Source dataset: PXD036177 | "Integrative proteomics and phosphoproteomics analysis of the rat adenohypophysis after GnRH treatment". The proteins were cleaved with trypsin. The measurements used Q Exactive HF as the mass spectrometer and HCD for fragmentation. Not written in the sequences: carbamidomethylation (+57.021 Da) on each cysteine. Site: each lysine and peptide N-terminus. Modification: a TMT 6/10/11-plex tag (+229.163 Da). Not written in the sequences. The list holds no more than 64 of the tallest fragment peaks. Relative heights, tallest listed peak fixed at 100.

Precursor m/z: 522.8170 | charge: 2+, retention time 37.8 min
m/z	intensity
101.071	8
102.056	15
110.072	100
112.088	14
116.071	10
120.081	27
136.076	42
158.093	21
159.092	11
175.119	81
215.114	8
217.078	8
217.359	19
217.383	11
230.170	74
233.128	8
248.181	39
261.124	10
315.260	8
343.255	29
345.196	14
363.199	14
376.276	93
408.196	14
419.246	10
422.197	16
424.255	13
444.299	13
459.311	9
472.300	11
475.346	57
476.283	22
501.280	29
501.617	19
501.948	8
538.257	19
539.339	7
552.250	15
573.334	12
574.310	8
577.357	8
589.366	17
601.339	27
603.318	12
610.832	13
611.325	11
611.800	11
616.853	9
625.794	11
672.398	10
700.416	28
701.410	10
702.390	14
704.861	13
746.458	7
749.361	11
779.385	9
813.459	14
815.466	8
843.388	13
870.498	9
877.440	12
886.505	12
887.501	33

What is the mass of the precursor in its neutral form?
Multiplying (m/z − 1.00728) by 2 gives a neutral mass of 1043.619 Da.

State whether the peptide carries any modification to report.
No, nothing to report.

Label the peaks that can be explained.
m/z 175.12: y1 +R
m/z 444.30: y4 +VLG
m/z 573.33: y5 +E
m/z 702.39: y6 +E
m/z 343.26: b1 +L
m/z 472.30: b2 +E
m/z 601.34: b3 +E
m/z 700.42: b4 +V
m/z 870.50: b6 +LG
m/z 158.09: y1-NH3
m/z 215.11: y2-NH3
m/z 315.26: a1
m/z 102.06: immonium E
m/z 112.09: immonium R-NH3
m/z 230.17: whole tag

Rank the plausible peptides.
1) LEEVLGR - 0.95

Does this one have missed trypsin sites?
Zero.

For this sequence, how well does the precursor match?
Theoretical m/z = 522.8162, thus error = +1.6 ppm.

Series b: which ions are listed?
b1, b2, b3, b4 and b6.